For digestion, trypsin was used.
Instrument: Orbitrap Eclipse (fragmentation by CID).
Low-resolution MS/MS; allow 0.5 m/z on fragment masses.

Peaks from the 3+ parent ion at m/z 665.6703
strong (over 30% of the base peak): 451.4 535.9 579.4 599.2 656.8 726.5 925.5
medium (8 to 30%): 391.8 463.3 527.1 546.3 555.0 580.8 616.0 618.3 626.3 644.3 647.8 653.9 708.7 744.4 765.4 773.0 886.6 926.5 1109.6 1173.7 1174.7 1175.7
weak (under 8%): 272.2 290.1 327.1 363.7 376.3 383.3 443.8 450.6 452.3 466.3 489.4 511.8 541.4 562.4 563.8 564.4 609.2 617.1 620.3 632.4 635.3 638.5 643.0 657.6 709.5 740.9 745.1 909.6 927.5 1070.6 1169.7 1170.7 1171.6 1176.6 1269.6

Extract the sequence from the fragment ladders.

The precursor appears at m/z 665.6703 with charge 3+; its neutral mass is 1993.989 Da.

The y series goes from the C-terminus, and its starting value is water plus a proton (19.018):
y1 451.4: +432.4 = K(+304.21)
y2 579.4: +128.0 = Q
y3 726.5: +147.1 = F
y4 886.6: +160.1 = C(+57.02)
y6 1070.6: +184.0 = a gap that may be A + L/I, or P + S (this step gives no order)
Whole peptide (MH+) minus the last y ion: 924.4 = residues not identified by this step

Start at 1.007 (a proton) and follow the b series from the N-terminus:
b1 376.3: +375.3 = A with the terminal +304.21
b2 489.4: +113.1 = L/I
b3 618.3: +128.9 = E
b4 765.4: +147.1 = perhaps F, or M(+15.99)
b5 925.5: +160.1 = C(+57.02)
b7 1109.6: +184.1 = a gap that may be A + L/I, or P + S (this step gives no order)
b8 1269.6: +160.0 = C(+57.02)
Subtracting water and the last b ion from MH+: 707.4 = residues not identified by this step

Putting the steps together: [TMTpro]-ALE<147.1>C[Carbamidomethyl]<184.1>C[Carbamidomethyl]FQK[TMTpro]. This is not a full sequence. L stands for leucine or isoleucine, which have the same mass.

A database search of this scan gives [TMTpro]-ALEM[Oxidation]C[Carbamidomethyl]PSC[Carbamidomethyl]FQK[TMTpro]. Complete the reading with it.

147.1 = M[Oxidation] (calculated 147.035)
184.1 = PS (calculated 184.085)
Total: 1993.992 Da calculated, 1993.989 Da from the precursor.

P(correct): 99%
Peak labels: {"b1": 376.3, "y4^2": 443.8, "y1": 451.4, "y1+i": 452.3, "b5^2": 463.3, "b2": 489.4, "b6^2": 511.8, "y6-H2O^2": 527.1, "y6^2": 535.9, "b7-H2O^2": 546.3, "y2-NH3": 562.4, "y2": 579.4, "y7^2": 616.0, "b3": 618.3, "b8-H2O^2": 626.3, "b8^2": 635.3, "y3": 726.5, "b4": 765.4, "b10^2": 773.0, "y4": 886.6, "b5": 925.5, "b5+i": 926.5, "y6": 1070.6, "b7": 1109.6, "b8": 1269.6}